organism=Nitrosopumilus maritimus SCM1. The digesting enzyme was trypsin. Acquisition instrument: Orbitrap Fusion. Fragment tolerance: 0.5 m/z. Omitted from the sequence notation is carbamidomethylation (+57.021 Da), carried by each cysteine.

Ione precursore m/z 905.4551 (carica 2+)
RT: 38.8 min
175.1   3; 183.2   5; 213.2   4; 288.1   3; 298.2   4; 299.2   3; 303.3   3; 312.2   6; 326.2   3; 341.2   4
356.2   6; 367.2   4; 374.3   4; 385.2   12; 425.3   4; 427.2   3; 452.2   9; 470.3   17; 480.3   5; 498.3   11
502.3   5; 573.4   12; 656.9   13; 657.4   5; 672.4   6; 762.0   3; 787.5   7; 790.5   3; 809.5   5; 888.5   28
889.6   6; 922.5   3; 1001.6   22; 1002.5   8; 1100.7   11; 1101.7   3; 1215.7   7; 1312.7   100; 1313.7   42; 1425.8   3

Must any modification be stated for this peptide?
Negative.

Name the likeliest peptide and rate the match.
DDGPLPDVITDVAQAQR
Estimated probability: 0.99

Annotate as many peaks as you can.
y1+ 175.1; b2-H2O+ 213.2; b3+ 288.1; y2+ 303.3; y3-H2O+ 356.2; b4-H2O+ 367.2; y3+ 374.3; b4+ 385.2; a5+ 470.3; b5-H2O+ 480.3; b5+ 498.3; y4+ 502.3; y5+ 573.4; y12++ 656.9; y6+ 672.4; y14++ 762.0; y7+ 787.5; y15++ 790.5; b8+ 809.5; y8+ 888.5; y8+ iso1 889.6; b9+ 922.5; y9+ 1001.6; y9+ iso1 1002.5; y10+ 1100.7; y10+ iso1 1101.7; y11+ 1215.7; y12+ 1312.7; y12+ iso1 1313.7; y13+ 1425.8

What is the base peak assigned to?
The m/z 1312.7 peak is y12+, meaning the last 12 residues (PDVITDVAQAQR), charge 1+.

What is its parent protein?
Ornithine cyclodeaminase (Nmar_0863, A9A1C4), residues 314 to 330.

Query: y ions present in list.
y1, y2, y3, y4, y5, y6, y7, y8, y9, y10, y11, y12, y13, y14 and y15.